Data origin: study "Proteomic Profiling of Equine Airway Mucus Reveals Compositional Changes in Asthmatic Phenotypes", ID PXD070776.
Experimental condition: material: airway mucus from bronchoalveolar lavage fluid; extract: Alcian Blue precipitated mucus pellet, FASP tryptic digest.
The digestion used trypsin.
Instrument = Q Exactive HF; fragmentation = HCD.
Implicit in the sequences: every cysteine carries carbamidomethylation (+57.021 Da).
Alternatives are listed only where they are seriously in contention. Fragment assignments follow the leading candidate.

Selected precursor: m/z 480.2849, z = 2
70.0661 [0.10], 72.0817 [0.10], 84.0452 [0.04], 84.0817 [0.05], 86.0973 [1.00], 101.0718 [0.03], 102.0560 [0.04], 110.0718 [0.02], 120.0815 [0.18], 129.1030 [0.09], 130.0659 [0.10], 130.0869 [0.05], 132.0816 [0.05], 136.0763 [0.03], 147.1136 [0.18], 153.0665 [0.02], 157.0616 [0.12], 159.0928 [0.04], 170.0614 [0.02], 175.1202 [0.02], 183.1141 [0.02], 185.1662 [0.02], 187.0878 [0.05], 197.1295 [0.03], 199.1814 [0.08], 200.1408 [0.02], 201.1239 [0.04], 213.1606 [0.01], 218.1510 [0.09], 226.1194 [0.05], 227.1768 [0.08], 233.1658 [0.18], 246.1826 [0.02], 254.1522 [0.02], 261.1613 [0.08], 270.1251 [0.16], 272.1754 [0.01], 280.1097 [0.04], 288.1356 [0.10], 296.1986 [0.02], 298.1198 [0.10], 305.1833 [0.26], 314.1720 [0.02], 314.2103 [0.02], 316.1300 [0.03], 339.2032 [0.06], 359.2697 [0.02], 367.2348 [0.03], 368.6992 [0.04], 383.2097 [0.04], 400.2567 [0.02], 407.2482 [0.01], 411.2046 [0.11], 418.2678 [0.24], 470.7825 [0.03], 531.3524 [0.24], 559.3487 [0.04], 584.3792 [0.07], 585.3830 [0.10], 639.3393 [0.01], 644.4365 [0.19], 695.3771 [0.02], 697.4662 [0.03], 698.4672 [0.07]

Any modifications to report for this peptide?
No, none.

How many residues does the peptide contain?
8 residues.

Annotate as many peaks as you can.
84.0452 is imm(E-H2O), 84.0817 is imm(K-NH3), 86.0973 is imm(L/I), 102.0560 is a1+, 129.1030 is y1-H2O+, 130.0869 is y1-NH3+, 147.1136 is y1+, 159.0928 is imm(W), 199.1814 is int. LL-CO, 200.1408 is y2-H2O+, 201.1239 is y2-NH3+, 218.1510 is y2+, 227.1768 is int. LL, 288.1356 is a2+, 298.1198 is b2-H2O+, 305.1833 is y3+, 314.2103 is y6-NH3++, 316.1300 is b2+, 400.2567 is y4-H2O+, 407.2482 is y7-NH3++, 411.2046 is b3-H2O+, 418.2678 is y4+, 531.3524 is y5+, 644.4365 is y6+

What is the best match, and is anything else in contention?
EWLLLSAK
Certainty: 0.99